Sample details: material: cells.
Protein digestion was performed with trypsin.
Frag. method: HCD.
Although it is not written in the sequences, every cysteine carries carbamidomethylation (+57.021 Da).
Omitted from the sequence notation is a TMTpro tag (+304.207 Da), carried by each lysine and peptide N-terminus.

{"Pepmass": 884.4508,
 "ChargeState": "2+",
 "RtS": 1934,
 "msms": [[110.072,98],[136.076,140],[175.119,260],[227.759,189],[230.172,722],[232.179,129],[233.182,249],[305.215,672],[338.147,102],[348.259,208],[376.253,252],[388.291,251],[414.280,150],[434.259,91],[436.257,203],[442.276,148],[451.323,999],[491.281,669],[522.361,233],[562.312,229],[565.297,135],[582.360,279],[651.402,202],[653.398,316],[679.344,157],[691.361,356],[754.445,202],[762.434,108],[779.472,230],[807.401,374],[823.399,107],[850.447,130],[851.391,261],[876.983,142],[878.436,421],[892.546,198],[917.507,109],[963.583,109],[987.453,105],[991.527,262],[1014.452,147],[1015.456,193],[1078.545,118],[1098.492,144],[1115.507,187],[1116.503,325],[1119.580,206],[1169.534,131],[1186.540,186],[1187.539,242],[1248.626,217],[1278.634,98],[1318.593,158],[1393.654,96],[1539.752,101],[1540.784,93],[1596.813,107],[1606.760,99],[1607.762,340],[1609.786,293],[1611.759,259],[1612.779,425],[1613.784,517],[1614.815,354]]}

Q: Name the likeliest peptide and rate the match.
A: ADAECYTAMK
Reliability: 99%

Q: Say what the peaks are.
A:
136.076,imm. Y
305.215,tag ion
348.259,a1+
376.253,b1+
451.323,y1+
491.281,b2+
562.312,b3+
582.360,y2+
653.398,y3+
691.361,b4+
754.445,y4+
823.399,a5+
851.391,b5+
917.507,y5+
1014.452,b6+
1115.507,b7+
1186.540,b8+
1187.539,b8+ isotope

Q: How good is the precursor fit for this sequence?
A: The theoretical m/z is 884.4487, which gives an error of +2.4 ppm.

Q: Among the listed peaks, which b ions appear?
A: b1, b2, b3, b4, b5, b6, b7 and b8.

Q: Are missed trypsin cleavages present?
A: None present.

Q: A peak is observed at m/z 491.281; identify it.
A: The signal at m/z 491.281 is annotated b2+: the first 2 residues (AD), charge 1+.